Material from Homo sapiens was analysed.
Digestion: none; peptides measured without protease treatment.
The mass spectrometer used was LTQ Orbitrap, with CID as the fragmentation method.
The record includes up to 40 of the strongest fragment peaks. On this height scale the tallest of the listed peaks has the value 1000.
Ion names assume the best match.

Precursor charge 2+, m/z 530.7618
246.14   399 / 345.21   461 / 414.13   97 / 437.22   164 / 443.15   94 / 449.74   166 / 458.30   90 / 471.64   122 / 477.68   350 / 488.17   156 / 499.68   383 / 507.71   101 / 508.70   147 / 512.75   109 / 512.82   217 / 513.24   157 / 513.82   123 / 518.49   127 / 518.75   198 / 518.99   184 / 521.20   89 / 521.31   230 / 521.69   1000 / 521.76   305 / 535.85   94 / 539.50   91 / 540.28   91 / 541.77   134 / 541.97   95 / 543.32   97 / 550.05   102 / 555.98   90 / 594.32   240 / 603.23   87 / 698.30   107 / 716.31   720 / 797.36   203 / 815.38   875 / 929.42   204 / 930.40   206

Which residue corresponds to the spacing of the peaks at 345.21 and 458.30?
A gap of 113.09 fits leucine or isoleucine (L/I), residue mass 113.08.

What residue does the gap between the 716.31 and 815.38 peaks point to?
The observed gap, 99.07, agrees with the residue mass of valine (V), 99.07.

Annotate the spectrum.
246.14 y2 +NL
345.21 y3 +V
458.30 y4 +L
603.23 b5
716.31 b6 +L
815.38 b7 +V
929.42 b8 +N
698.30 b6-H2O
797.36 b7-H2O
521.76 prec-H2O²⁺

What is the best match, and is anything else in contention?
{"EEDQTLVNL": 0.99}

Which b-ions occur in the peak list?
b5, b6, b7 and b8.

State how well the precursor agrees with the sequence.
By calculation the m/z is 530.7615, which means an error of +0.6 ppm.